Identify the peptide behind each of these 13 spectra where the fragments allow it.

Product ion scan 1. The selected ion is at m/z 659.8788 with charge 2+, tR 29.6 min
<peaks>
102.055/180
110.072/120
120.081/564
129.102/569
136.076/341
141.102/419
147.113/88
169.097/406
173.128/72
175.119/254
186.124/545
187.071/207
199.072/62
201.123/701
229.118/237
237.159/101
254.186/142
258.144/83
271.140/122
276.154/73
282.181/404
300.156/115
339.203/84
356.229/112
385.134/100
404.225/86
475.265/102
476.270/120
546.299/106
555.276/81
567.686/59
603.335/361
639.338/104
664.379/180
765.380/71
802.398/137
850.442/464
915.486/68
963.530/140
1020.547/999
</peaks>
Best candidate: LK[Carbamidomethyl]GIGEYVNIR
Estimated probability: 0.75
Other contenders: something unlisted (0.25)
Assignments:
| m/z | ion |
|---|---|
| 175.119 | y1 |
| 664.379 | y5 |
| 850.442 | y7 |
| 963.530 | y8 |
| 1020.547 | y9 |
| 603.335 | y10++ |
| 356.229 | b3 |
| 282.181 | b2-NH3 |
| 339.203 | b3-NH3 |
| 300.156 | int(IGE) |
| 102.055 | imm(E) |
| 136.076 | imm(Y) |

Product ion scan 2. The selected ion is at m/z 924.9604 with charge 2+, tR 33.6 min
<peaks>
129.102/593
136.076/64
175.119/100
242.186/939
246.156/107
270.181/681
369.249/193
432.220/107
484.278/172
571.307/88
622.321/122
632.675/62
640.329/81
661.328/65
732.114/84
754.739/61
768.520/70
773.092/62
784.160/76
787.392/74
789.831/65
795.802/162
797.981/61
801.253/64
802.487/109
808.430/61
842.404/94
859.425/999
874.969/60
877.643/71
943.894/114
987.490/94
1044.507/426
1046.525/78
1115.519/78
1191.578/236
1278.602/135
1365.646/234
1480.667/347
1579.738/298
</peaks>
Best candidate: [Carbamidomethyl]-VLVDSSFGQPTTQGEAR
Estimated probability: 0.70
Other contenders: something unlisted (0.30)
Assignments:
| m/z | ion |
|---|---|
| 175.119 | y1 |
| 246.156 | y2 |
| 432.220 | y4 |
| 661.328 | y6 |
| 859.425 | y8 |
| 987.490 | y9 |
| 1044.507 | y10 |
| 1191.578 | y11 |
| 1278.602 | y12 |
| 1365.646 | y13 |
| 1480.667 | y14 |
| 1579.738 | y15 |
| 270.181 | b2 |
| 369.249 | b3 |
| 484.278 | b4 |
| 571.307 | b5 |
| 842.404 | y8-NH3 |
| 640.329 | b6-H2O |
| 787.392 | b7-H2O |
| 129.102 | a1 |
| 242.186 | a2 |

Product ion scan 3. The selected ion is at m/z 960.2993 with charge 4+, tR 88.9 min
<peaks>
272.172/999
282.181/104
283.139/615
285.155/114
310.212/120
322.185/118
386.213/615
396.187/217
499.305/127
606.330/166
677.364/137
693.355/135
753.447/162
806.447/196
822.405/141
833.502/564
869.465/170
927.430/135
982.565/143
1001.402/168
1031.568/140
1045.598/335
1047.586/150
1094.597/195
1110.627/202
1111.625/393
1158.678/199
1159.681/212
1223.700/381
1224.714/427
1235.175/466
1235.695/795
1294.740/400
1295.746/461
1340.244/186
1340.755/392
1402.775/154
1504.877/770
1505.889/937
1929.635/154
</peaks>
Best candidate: VPDVLPVLPDLPLPAIQANYRPLPSLELISSFQPK selected as M+1
Estimated probability: 0.60
Other contenders: something unlisted (0.40)
Assignments:
| m/z | ion |
|---|---|
| 606.330 | y5 |
| 693.355 | y6 |
| 806.447 | y7 |
| 1094.597 | y19++ |
| 1235.175 | y22++ |
| 1340.244 | y24++ |
| 833.502 | b8 |
| 1045.598 | b10 |
| 1158.678 | b11 |
| 1159.681 | b11 M+1 |
| 1340.755 | y24++ M+1 |

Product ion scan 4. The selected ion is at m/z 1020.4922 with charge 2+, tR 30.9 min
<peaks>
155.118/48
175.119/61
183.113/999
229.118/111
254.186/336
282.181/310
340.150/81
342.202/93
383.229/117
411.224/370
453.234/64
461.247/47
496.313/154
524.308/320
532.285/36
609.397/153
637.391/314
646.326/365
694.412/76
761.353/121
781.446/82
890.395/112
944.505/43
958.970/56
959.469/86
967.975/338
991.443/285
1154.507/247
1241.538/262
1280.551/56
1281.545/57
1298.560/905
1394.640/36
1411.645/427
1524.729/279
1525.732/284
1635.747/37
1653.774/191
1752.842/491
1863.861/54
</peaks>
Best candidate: VM[Carbamidomethyl]VELLGSYTEDNASQAR
Estimated probability: 0.45
Other contenders: [Carbamidomethyl]-VMVELLGSYTEDNASQAR (0.20); something unlisted (0.35)
The peaks do not settle the modification site.
Assignments (top candidate):
| m/z | ion |
|---|---|
| 175.119 | y1 |
| 461.247 | y4 |
| 532.285 | y5 |
| 646.326 | y6 |
| 761.353 | y7 |
| 890.395 | y8 |
| 991.443 | y9 |
| 1154.507 | y10 |
| 1241.538 | y11 |
| 1298.560 | y12 |
| 1411.645 | y13 |
| 1524.729 | y14 |
| 1653.774 | y15 |
| 1752.842 | y16 |
| 1394.640 | b12 |
| 1280.551 | y12-H2O |
| 1281.545 | y12-NH3 |
| 1635.747 | y15-H2O |
| 229.118 | int(VE) |
| 342.202 | int(VEL) |
| 1525.732 | y14 M+1 |

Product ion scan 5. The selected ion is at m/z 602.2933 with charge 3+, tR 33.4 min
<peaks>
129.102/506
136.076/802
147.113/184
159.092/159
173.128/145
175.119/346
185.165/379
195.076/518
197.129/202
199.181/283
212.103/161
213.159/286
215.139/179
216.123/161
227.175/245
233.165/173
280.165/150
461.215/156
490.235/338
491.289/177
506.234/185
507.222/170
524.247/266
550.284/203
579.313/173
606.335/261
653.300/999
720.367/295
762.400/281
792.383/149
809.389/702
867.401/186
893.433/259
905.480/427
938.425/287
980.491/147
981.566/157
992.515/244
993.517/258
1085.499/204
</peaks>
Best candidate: [Carbamidomethyl]-GPPQSPVFEGVYNNSR
Estimated probability: 0.60
Other contenders: something unlisted (0.40)
Assignments:
| m/z | ion |
|---|---|
| 175.119 | y1 |
| 490.235 | y4 |
| 653.300 | y5 |
| 809.389 | y7 |
| 938.425 | y8 |
| 1085.499 | y9 |
| 212.103 | b2 |
| 524.247 | b5 |
| 720.367 | b7 |
| 506.234 | b5-H2O |
| 507.222 | b5-NH3 |
| 197.129 | int(PV) |
| 136.076 | imm(Y) |

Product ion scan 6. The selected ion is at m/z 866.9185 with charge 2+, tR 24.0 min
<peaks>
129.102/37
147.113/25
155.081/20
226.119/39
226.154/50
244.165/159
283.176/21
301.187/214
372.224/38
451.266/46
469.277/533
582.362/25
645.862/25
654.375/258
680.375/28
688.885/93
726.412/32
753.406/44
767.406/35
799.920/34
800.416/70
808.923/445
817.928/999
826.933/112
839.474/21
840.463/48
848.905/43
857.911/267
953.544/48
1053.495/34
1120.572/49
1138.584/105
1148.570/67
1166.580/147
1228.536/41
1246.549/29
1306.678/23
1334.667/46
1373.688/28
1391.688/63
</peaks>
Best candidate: EES[Phospho]PTRINGSIPAGPK
Estimated probability: 0.98
Bonds covered: 10 of 15
Residues the ladder does not order: E1-S3, P4-R6, G9-S10
Assignments:
| m/z | ion |
|---|---|
| 147.113 | y1 |
| 244.165 | y2 |
| 301.187 | y3 |
| 372.224 | y4 |
| 469.277 | y5 |
| 582.362 | y6 |
| 726.412 | y8 |
| 840.463 | y9 |
| 953.544 | y10 |
| 654.375 | y13++ |
| 129.102 | y1-H2O |
| 226.154 | y2-H2O |
| 283.176 | y3-H2O |
| 645.862 | y13-NH3++ |
| 688.885 | y14-H3PO4++ |
| 753.406 | y15-H3PO4++ |
| 1053.495 | b10-H3PO4 |
| 1166.580 | b11-H3PO4 |
| 1246.549 | b11-H2O |
| 1334.667 | b13-H3PO4 |
| 1391.688 | b14-H3PO4 |
| 817.928 | p-H3PO4++ |
| 857.911 | p-H2O++ |
| 155.081 | int(GP) |
| 226.119 | int(PAG) |

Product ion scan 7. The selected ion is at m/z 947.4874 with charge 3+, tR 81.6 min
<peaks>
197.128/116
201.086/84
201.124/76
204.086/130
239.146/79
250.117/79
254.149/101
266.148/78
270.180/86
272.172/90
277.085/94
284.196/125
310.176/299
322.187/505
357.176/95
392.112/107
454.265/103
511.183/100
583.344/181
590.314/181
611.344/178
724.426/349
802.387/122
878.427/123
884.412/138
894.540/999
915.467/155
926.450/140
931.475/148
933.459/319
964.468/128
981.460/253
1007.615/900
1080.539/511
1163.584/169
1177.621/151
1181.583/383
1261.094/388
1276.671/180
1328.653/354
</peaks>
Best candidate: GVLGTEAHSEVTFDM[Oxidation]EILGIISTIYK selected as M+1
Estimated probability: 0.90
Bonds covered: 10 of 25
Residues the ladder does not order: G1-L3, G4-E10, D14-I17, G19-I20, S22-I24, Y25-K26
Assignments:
| m/z | ion |
|---|---|
| 310.176 | y2 |
| 611.344 | y5 |
| 724.426 | y6 |
| 894.540 | y8 |
| 1007.615 | y9 |
| 270.180 | b3 |
| 981.460 | b10 |
| 1080.539 | b11 |
| 1181.583 | b12 |
| 1328.653 | b13 |
| 254.149 | y4-NH3++ |
| 1163.584 | b12-H2O |
| 964.468 | b18-H2O++ |
| 201.086 | int(EA) |
| 201.124 | int(VT) |
| 277.085 | int(M[Oxidation]E) |
| 284.196 | int(ILG) |
| 392.112 | int(DM[Oxidation]E) |

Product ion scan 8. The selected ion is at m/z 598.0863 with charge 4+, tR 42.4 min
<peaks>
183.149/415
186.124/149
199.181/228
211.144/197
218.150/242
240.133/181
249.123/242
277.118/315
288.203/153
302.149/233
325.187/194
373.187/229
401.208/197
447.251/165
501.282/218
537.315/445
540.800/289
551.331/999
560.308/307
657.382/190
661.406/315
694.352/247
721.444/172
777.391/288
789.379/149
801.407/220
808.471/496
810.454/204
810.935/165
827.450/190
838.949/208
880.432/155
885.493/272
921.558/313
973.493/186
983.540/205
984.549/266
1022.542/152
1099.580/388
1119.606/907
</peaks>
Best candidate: IPLNKFPGFAK[Carbamidomethyl]PGTEQYLLAK
Estimated probability: 0.25
Other contenders: IPLNK[Carbamidomethyl]FPGFAKPGTEQYLLAK (0.10); something unlisted (0.65)
The peaks do not settle the modification site.
Assignments (top candidate):
| m/z | ion |
|---|---|
| 218.150 | y2 |
| 1022.542 | y9 |
| 1119.606 | y10 |
| 560.308 | y10++ |
| 838.949 | y15++ |
| 211.144 | b2 |
| 973.493 | b17++ |
| 183.149 | a2 |
| 302.149 | int(FPG) |
| 325.187 | int(PLN) |
| 373.187 | int(PGFA) |
| 501.282 | int(FAK[Carbamidomethyl]P) |

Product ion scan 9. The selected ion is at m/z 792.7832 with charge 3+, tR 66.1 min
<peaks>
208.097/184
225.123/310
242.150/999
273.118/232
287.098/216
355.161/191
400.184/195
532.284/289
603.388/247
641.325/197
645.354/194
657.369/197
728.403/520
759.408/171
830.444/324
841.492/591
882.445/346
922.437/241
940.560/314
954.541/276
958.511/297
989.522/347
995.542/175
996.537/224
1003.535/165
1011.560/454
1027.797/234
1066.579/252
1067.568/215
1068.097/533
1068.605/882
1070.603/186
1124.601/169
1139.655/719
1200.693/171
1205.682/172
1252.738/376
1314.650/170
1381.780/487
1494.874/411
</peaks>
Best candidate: LQLNGN[Deamidated]LQLELAQVLAQERPK
Estimated probability: 0.55
Other contenders: LQLN[Deamidated]GNLQLELAQVLAQERPK (0.40)
The peaks do not settle the modification site.
Assignments (top candidate):
| m/z | ion |
|---|---|
| 657.369 | y5 |
| 728.403 | y6 |
| 841.492 | y7 |
| 940.560 | y8 |
| 1068.605 | y9 |
| 1139.655 | y10 |
| 1252.738 | y11 |
| 1381.780 | y12 |
| 1494.874 | y13 |
| 954.541 | y17++ |
| 1011.560 | y18++ |
| 1068.097 | y19++ |
| 242.150 | b2 |
| 641.325 | b6 |
| 995.542 | b9 |
| 1124.601 | b10 |
| 225.123 | b2-NH3 |
| 287.098 | int(NGN[Deamidated]) |
| 400.184 | int(LNGN[Deamidated]) |

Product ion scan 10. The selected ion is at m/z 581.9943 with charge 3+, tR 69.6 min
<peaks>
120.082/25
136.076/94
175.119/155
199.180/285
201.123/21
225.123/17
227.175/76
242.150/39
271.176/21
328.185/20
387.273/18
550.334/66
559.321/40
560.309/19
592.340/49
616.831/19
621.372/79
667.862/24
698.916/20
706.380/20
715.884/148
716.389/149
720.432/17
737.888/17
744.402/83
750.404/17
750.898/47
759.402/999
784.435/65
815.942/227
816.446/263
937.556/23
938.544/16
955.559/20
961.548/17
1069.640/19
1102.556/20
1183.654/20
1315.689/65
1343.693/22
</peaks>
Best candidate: IISPTLLAEYAYVLR, carrying a sodium ion in place of a proton (+21.982 Da) at an undetermined site
Estimated probability: 0.90
Assignments:
| m/z | ion |
|---|---|
| 175.119 | y1 |
| 387.273 | y3 |
| 550.334 | y4 |
| 621.372 | y5 |
| 784.435 | y6 |
| 616.831 | y10++ |
| 715.884 | y12++ |
| 759.402 | y13++ |
| 815.942 | y14++ |
| 227.175 | b2 |
| 271.176 | y2-NH3 |
| 1102.556 | y9-NH3 |
| 1315.689 | y11-H2O |
| 199.180 | a2 |
| 201.123 | int(IS) |
| 136.076 | imm(Y) |
| 716.389 | y12++ M+1 |
| 816.446 | y14++ M+1 |

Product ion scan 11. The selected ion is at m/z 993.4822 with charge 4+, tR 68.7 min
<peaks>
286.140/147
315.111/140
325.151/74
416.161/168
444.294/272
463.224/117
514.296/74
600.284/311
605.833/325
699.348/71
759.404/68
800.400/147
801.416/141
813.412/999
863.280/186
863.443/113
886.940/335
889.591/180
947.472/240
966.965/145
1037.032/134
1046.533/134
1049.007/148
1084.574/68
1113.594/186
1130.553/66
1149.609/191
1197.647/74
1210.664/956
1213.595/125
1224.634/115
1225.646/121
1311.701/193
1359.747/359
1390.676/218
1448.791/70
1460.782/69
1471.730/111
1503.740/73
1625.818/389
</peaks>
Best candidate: GDLVIC[Carbamidomethyl]RPEALNSGVEYYWDQLNETVFTVHSNSR selected as M+2
Estimated probability: 0.85
Other contenders: something unlisted (0.15)
Bonds covered: 11 of 33
Residues the ladder does not order: G1-L3, V4-L11, N12-Y18, W19-Q21, N23-T25, S31-R34
Assignments:
| m/z | ion |
|---|---|
| 463.224 | y4 |
| 600.284 | y5 |
| 699.348 | y6 |
| 800.400 | y7 |
| 947.472 | y8 |
| 1046.533 | y9 |
| 1390.676 | y12 |
| 1503.740 | y13 |
| 966.965 | y16++ |
| 286.140 | b3 |
| 1224.634 | b11 |
| 1130.553 | y10-NH3 |
| 1225.646 | b11 M+1 |

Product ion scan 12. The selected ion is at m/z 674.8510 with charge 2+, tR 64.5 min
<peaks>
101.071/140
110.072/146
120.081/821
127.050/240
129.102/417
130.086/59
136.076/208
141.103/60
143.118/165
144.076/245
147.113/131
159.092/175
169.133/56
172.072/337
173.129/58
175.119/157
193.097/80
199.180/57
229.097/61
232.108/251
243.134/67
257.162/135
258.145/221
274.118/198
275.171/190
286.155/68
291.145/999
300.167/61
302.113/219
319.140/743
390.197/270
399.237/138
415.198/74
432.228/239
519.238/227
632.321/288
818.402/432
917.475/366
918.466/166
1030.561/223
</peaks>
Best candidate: [Carbamidomethyl]-NFIVWLEDQK
Estimated probability: 0.75
Other contenders: something unlisted (0.25)
Assignments:
| m/z | ion |
|---|---|
| 147.113 | y1 |
| 275.171 | y2 |
| 390.197 | y3 |
| 519.238 | y4 |
| 632.321 | y5 |
| 818.402 | y6 |
| 917.475 | y7 |
| 1030.561 | y8 |
| 172.072 | b1 |
| 319.140 | b2 |
| 432.228 | b3 |
| 129.102 | y1-H2O |
| 130.086 | y1-NH3 |
| 257.162 | y2-H2O |
| 258.145 | y2-NH3 |
| 302.113 | b2-NH3 |
| 415.198 | b3-NH3 |
| 144.076 | a1 |
| 291.145 | a2 |
| 243.134 | int(LE) |
| 286.155 | int(VW) |
| 399.237 | int(IVW) |
| 101.071 | imm(Q) |
| 120.081 | imm(F) |
| 159.092 | imm(W) |

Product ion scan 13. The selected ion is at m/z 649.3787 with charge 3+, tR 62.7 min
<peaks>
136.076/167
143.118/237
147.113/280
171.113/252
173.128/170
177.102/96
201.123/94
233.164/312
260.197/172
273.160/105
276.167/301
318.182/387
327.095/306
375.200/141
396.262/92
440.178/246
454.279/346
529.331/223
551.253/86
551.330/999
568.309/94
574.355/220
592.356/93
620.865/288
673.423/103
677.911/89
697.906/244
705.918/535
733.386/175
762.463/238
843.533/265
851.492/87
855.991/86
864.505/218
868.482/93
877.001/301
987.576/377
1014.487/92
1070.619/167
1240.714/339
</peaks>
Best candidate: IGFLGLGLM[Carbamidomethyl]GSGIVSNLLK
Estimated probability: 0.20
Other contenders: [Carbamidomethyl]-IGFLGLGLMGSGIVSNLLK (0.10); something unlisted (0.70)
The peaks do not settle the modification site.
Assignments (top candidate):
| m/z | ion |
|---|---|
| 147.113 | y1 |
| 260.197 | y2 |
| 574.355 | y5 |
| 673.423 | y6 |
| 843.533 | y8 |
| 987.576 | y10 |
| 171.113 | b2 |
| 318.182 | b3 |
| 143.118 | a2 |
| 375.200 | int(GFLG) |

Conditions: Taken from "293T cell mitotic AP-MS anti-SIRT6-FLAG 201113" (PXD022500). The sample is from Homo sapiens. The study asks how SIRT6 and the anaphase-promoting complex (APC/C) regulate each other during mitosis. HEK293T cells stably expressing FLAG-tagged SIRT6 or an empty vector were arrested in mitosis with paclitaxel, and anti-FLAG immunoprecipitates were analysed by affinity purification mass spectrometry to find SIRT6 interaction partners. Recorded for this sample: strain: HEK293T; material: cells; treatment: paclitaxel (mitotic arrest); time: mitosis; medium: DMEM with 10% fetal bovine serum; extract: anti-FLAG immunoprecipitation, in-gel digest. The proteins were cleaved with trypsin. Fragment spectra were generated by HCD and measured on Q Exactive HF.